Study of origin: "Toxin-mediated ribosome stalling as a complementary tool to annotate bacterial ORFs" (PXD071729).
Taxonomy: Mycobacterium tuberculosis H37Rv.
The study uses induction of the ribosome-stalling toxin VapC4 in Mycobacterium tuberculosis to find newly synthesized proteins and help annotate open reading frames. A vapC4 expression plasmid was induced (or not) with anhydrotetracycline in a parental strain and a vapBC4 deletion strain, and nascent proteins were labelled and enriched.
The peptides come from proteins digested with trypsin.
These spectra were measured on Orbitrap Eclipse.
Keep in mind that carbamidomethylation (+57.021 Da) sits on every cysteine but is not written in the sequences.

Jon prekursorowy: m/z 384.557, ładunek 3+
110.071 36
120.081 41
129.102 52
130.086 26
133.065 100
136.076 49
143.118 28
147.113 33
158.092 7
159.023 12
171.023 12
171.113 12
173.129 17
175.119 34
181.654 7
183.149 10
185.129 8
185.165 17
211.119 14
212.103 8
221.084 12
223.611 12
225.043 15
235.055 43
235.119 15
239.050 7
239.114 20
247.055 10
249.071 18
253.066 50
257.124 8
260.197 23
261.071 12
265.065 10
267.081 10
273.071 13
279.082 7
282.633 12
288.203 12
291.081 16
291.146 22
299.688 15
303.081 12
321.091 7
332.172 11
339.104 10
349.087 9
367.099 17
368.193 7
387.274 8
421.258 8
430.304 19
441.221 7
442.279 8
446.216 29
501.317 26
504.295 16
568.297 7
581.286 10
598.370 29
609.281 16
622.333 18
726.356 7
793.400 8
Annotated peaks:
147.113  y1
260.197  y2
430.304  y4
332.172  b3
446.216  b4
223.611  b4^2
609.281  b5
793.400  b7
129.102  y1-H2O
130.086  y1-NH3
581.286  a5
110.071  Imm-H
136.076  Imm-Y
Assignment: PPHNYLAVIK (prob. 0.99)
Modified residues: none; Molecular formula: C55H86N14O13; Calculated mass: 1150.6499 Da; Backbone bonds with an ion: 7 of 9; From protein: Cell division protein FtsZ (ftsZ, P9WN95); Protein's organism: Mycobacterium tuberculosis; Precursor neutral mass: 1150.649 Da